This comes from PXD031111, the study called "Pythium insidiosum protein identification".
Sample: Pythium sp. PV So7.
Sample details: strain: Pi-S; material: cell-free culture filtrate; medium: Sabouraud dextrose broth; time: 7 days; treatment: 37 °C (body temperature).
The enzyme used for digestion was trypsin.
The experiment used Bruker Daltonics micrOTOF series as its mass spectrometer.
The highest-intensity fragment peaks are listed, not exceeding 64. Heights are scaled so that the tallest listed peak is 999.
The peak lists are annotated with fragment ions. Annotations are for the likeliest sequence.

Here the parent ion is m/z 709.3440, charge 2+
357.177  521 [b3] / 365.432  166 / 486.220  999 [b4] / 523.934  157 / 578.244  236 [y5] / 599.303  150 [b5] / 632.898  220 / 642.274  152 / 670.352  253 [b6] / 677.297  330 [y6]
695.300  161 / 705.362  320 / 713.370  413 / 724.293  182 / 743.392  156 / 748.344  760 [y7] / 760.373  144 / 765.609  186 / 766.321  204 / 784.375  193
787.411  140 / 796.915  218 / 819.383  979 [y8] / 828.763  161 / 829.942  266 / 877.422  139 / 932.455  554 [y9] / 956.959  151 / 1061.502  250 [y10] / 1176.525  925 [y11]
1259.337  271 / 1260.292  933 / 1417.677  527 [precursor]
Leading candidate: (+57.02)-IADEIAAVC(+57.02)DGAR
Probability correct: 0.75